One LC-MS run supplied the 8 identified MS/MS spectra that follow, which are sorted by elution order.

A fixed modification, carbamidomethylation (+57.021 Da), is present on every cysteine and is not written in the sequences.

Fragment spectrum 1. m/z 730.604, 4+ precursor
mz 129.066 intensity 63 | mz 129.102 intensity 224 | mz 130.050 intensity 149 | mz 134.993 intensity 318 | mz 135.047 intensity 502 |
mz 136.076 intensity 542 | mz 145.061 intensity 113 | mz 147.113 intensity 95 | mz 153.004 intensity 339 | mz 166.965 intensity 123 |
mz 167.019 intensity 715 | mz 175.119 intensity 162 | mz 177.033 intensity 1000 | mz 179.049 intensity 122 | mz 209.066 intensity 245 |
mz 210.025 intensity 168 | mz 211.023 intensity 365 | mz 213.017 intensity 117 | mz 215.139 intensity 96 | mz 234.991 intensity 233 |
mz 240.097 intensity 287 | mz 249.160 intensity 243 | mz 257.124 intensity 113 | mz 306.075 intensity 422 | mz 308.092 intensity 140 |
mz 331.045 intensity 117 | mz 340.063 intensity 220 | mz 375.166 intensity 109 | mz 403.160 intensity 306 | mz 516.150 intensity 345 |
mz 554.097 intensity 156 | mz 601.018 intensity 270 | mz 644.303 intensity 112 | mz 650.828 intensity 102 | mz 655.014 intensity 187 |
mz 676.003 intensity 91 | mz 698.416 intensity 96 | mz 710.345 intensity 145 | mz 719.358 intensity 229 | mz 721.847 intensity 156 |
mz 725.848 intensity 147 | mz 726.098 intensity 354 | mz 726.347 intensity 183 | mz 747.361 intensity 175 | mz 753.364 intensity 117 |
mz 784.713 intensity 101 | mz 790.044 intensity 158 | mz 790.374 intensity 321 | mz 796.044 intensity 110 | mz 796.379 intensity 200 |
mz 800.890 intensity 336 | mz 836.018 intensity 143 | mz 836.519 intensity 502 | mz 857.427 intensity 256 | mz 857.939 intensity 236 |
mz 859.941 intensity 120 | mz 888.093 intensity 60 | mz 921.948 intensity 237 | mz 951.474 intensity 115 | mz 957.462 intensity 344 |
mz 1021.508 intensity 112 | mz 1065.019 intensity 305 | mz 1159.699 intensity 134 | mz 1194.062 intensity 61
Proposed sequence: QQYIEQSQAEIYHNRFDAVQSAHR selected as M+1
Match confidence: 0.90
Ions assigned: 175.12 y1, 650.83 y11++, 719.36 y12++, 800.89 y13++, 857.43 y14++, 921.95 y15++, 957.46 y16++, 1021.51 y17++, 1065.02 y18++, 710.35 y18+++, 796.04 y20+++, 888.09 y22+++, 257.12 b2, 790.37 b6, 240.10 b2-NH3, 403.16 b3-NH3, 644.30 b5-H2O, 725.85 precursor-H2O++++, 726.10 precursor-NH3++++, 136.08 immonium Y, 726.35 precursor-NH3++++ 13C, 796.38 y20+++ 13C

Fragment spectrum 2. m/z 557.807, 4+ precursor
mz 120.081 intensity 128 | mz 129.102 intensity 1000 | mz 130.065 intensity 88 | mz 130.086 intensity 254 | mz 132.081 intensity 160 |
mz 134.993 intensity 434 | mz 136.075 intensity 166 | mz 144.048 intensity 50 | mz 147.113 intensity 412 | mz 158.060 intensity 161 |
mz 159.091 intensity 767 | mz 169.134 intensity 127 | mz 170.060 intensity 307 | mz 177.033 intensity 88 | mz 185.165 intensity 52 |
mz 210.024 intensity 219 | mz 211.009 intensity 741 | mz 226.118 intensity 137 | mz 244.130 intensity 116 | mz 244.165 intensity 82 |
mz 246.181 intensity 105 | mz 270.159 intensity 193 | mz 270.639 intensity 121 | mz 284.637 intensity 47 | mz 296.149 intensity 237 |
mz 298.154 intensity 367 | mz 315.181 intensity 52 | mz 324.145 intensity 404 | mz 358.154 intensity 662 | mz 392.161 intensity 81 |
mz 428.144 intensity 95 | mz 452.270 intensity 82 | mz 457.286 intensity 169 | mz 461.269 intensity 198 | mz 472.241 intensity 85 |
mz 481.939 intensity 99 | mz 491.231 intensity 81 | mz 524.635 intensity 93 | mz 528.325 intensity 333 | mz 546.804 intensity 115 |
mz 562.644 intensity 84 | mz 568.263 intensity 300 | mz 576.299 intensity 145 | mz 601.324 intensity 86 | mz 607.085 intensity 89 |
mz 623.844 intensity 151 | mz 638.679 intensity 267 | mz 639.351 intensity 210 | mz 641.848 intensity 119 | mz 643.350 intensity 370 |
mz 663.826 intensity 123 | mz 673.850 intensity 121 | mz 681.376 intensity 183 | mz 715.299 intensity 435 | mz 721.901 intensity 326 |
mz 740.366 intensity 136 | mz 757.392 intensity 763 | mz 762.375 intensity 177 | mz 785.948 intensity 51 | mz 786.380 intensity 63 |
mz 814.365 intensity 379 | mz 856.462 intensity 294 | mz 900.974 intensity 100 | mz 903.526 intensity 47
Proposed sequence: WKIDDKPVKIDKWDGSAVK
Match confidence: 0.99
Ions assigned: 147.11 y1, 246.18 y2, 461.27 y5, 576.30 y6, 762.38 y7, 623.84 y11++, 721.90 y13++, 785.95 y14++, 562.64 y15+++, 900.97 y16++, 638.68 y17+++, 681.38 y18+++, 315.18 b2, 129.10 y1-H2O, 130.09 y1-NH3, 298.15 b2-NH3, 472.24 internal KIDD, 159.09 immonium W

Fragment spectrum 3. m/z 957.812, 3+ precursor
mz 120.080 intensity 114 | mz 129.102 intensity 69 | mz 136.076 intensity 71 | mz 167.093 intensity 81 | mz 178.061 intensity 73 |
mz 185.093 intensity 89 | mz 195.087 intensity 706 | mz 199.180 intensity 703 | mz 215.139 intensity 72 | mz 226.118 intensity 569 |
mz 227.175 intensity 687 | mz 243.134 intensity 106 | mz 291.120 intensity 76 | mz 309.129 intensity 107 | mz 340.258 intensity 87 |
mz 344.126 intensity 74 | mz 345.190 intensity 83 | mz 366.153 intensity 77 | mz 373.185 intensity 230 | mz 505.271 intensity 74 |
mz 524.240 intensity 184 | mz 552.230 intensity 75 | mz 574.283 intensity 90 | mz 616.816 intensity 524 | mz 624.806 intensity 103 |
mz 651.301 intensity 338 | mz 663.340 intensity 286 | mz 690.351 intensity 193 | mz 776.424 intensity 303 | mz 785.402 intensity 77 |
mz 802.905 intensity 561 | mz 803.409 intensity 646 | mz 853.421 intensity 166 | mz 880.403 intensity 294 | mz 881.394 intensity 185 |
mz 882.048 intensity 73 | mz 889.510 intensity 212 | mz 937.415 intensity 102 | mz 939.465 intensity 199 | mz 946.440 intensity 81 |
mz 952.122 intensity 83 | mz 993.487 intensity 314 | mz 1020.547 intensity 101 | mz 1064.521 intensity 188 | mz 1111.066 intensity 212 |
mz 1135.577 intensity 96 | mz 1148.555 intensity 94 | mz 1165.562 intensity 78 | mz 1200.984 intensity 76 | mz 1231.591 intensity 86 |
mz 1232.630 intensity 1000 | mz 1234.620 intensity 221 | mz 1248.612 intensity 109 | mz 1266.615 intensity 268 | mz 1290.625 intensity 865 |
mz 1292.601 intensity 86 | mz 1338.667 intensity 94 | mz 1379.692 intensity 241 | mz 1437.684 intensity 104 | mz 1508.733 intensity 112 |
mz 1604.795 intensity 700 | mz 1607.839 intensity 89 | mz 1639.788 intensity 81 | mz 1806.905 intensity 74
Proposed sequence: GHNGWVTQIATTPQFPDMILSASRDK selected as M+1
Match confidence: 0.90
Ions assigned: 505.27 y4, 663.34 y6, 776.42 y7, 889.51 y8, 1020.55 y9, 1135.58 y10, 1232.63 y11, 616.82 y11++, 1379.69 y12, 690.35 y12++, 1604.80 y14, 802.91 y14++, 853.42 y15++, 1806.91 y16, 939.47 y17++, 1338.67 y24++, 195.09 b2, 309.13 b3, 366.15 b4, 552.23 b5, 651.30 b6, 880.40 b8, 993.49 b9, 1064.52 b10, 1165.56 b11, 1266.62 b12, 129.10 y1-H2O, 291.12 b3-H2O, 1148.56 b11-NH3, 574.28 b11-H2O++, 1248.61 b12-H2O, 624.81 b12-H2O++, 167.09 a2, 199.18 internal IL-CO, 226.12 internal PQ, 227.18 internal IL, 344.13 internal PDM, 373.19 internal PQF, 120.08 immonium F, 803.41 y14++ 13C

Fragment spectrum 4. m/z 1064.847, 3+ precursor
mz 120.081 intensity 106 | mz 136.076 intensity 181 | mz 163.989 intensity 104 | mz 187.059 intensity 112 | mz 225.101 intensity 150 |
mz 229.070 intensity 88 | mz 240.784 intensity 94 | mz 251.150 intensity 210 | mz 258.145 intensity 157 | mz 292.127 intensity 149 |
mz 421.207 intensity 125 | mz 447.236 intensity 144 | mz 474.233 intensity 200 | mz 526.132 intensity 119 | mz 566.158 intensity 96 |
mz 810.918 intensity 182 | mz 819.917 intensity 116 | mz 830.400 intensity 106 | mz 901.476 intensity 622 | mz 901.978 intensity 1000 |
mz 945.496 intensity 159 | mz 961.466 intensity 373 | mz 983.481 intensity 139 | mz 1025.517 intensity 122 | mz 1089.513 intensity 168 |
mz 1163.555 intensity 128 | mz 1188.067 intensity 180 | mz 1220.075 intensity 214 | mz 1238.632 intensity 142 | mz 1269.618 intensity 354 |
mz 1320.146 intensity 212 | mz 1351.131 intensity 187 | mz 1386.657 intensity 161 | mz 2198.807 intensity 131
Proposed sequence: SLGYAYVNFQQPADAERALDTM(+15.99)NFDVIK
Match confidence: 0.90
Ions assigned: 983.48 y8, 819.92 y14++, 961.47 y17++, 1025.52 y18++, 1089.51 y19++, 1220.08 y21++, 1269.62 y22++, 1351.13 y23++, 1386.66 y24++, 258.15 b3, 421.21 b4, 810.92 y14-H2O++, 474.23 b5-H2O, 292.13 internal GYA, 120.08 immonium F, 136.08 immonium Y

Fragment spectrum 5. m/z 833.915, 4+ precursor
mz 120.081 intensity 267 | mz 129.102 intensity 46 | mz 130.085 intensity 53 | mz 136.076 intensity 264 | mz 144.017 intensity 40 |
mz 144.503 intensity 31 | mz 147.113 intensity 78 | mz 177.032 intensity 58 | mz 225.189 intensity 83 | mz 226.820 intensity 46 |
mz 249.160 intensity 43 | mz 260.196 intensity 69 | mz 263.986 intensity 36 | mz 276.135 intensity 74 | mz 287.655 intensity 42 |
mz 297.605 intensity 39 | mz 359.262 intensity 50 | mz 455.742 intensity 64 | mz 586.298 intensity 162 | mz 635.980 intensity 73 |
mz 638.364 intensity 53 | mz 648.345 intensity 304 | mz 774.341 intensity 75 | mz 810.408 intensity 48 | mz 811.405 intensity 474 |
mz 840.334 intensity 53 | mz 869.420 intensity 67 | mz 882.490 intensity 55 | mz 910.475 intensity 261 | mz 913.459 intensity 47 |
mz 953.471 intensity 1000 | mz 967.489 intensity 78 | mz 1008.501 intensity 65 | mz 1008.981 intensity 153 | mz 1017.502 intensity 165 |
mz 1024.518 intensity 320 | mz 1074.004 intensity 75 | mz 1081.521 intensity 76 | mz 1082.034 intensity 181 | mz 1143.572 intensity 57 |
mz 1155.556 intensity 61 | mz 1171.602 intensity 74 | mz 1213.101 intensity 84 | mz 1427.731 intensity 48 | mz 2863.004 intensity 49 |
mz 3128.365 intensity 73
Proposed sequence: RSLGYAYVNFQQPADAERALDTMNFDVIK
Match confidence: 0.90
Ions assigned: 147.11 y1, 260.20 y2, 359.26 y3, 967.49 y8, 869.42 y15++, 953.47 y17++, 635.98 y17+++, 1017.50 y18++, 1081.52 y19++, 648.35 b6, 811.41 b7, 910.48 b8, 455.74 b8++, 1024.52 b9, 586.30 b10++, 129.10 y1-H2O, 130.09 y1-NH3, 1008.50 y18-H2O++, 1008.98 y18-NH3++, 276.14 internal FQ, 120.08 immonium F, 136.08 immonium Y

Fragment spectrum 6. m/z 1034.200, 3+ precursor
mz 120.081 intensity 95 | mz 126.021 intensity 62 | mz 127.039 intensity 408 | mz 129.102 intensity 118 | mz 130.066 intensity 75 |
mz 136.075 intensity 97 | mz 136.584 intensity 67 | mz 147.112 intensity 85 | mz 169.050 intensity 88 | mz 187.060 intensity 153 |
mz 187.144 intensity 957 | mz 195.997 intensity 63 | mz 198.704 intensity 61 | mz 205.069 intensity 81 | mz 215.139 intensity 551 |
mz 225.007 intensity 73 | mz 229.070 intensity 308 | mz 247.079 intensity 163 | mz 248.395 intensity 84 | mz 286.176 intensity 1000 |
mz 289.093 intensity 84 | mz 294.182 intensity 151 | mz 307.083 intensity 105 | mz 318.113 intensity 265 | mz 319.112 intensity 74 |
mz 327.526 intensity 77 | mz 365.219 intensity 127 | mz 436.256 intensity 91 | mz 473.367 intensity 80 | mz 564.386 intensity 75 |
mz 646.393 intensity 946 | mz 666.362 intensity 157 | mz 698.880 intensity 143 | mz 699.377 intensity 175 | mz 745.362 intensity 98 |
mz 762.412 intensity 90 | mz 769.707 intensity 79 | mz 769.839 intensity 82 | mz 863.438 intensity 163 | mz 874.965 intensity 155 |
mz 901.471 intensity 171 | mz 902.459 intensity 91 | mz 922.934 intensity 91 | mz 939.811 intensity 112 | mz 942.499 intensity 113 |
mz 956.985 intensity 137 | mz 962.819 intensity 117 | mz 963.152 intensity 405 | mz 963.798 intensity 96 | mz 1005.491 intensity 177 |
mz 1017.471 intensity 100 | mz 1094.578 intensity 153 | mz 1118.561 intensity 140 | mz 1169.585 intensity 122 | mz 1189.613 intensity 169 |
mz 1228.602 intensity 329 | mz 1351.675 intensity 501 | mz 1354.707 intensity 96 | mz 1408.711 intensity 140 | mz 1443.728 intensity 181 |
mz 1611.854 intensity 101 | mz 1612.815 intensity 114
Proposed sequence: TIALN(+0.98)GVEDVRTVLEHYALEDDPLAAFK
Match confidence: 0.90
Ions assigned: 147.11 y1, 294.18 y2, 365.22 y3, 436.26 y4, 646.39 y6, 1005.49 y9, 1118.56 y10, 1189.61 y11, 745.36 y13++, 1351.68 y24++, 1443.73 y26++, 962.82 y26+++, 215.14 b2, 286.18 b3, 1611.85 b15, 874.97 b16++, 129.10 y1-H2O, 187.14 a2, 120.08 immonium F, 136.08 immonium Y

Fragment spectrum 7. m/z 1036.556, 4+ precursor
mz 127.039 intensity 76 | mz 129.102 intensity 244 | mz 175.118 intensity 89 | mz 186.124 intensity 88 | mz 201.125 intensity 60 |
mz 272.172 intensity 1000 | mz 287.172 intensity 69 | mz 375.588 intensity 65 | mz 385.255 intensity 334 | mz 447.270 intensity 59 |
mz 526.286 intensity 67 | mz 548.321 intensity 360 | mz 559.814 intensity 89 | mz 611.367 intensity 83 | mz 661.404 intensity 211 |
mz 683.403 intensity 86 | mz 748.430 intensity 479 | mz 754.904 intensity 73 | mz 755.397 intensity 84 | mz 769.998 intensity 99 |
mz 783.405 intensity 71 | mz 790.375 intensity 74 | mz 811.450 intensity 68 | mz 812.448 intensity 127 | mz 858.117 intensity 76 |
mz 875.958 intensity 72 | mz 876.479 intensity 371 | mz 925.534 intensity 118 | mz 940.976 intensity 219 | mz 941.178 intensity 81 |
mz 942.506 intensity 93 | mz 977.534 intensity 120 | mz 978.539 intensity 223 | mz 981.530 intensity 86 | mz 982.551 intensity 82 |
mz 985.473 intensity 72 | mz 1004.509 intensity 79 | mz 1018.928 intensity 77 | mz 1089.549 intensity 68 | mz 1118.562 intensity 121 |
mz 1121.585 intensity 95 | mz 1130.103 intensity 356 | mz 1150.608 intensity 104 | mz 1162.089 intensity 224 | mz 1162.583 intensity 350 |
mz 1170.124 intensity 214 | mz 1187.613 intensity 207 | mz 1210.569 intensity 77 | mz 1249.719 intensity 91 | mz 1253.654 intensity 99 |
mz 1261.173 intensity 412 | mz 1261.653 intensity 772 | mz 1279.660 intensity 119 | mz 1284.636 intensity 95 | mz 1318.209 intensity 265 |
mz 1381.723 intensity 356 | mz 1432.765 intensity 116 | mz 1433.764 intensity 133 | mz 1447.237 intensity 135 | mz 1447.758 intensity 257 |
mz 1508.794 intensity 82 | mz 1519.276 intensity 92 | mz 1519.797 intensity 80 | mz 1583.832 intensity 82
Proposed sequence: TGKPLSVELGPGIMGAIFDGIQRPLSDISSQTQSIYIPR selected as M+1
Match confidence: 0.90
Ions assigned: 175.12 y1, 272.17 y2, 385.26 y3, 548.32 y4, 661.40 y5, 748.43 y6, 876.48 y7, 977.53 y8, 1279.66 y11, 1130.10 y20++, 1187.61 y21++, 1261.17 y22++, 1381.72 y25++, 1447.24 y26++, 1253.65 y35+++, 287.17 b3, 683.40 b7, 812.45 b8, 925.53 b9, 982.55 b10, 1249.72 b13, 1508.79 b16, 754.90 b16++, 811.45 b17++, 942.51 b19++, 1318.21 b26++, 1519.28 b30++, 1261.65 y11-H2O, 1121.59 y20-NH3++, 559.81 b12-H2O++, 186.12 internal GK, 526.29 internal PLSVE, 978.54 y8 13C

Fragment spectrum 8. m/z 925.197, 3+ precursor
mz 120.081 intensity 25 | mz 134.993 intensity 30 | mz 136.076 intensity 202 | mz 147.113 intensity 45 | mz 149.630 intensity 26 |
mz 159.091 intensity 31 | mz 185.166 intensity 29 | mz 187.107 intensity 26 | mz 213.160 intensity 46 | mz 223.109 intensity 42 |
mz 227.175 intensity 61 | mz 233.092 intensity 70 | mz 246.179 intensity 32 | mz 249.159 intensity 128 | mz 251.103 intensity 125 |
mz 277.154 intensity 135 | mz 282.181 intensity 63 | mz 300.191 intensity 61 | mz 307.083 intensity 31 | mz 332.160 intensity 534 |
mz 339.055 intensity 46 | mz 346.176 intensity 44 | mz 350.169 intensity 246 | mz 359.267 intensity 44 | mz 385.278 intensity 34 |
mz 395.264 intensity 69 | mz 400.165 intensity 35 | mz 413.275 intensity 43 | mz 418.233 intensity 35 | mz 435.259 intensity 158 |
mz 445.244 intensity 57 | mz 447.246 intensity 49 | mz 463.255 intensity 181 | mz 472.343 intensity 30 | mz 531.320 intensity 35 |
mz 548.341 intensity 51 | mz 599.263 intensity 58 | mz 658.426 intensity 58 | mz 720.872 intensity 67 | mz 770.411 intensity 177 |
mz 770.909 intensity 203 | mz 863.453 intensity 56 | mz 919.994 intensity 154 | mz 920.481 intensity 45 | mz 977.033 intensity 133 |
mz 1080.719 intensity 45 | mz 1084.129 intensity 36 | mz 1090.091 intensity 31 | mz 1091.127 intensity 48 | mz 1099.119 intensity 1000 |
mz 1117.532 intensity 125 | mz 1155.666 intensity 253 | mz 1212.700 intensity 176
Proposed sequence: YSVLLPTYNERENLPLIVWLLVK selected as M+1
Match confidence: 0.90
Ions assigned: 147.11 y1, 246.18 y2, 359.27 y3, 472.34 y4, 658.43 y5, 1080.72 y9, 1099.12 y18++, 1155.67 y19++, 251.10 b2, 350.17 b3, 463.26 b4, 233.09 b2-H2O, 332.16 b3-H2O, 445.24 b4-H2O, 223.11 a2, 435.26 a4, 185.17 internal VL-CO, 187.11 internal SV, 213.16 internal VL, 227.18 internal LL, 282.18 internal SVL-H2O, 300.19 internal SVL, 413.28 internal SVLL, 136.08 immonium Y, 159.09 immonium W

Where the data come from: The sample comes from Homo sapiens. Recorded for this sample: strain: HEK293; material: cells; method: affinity purification LC-MS/MS, Q Exactive. Proteolysis: trypsin. Note that fragmentation was by HCD.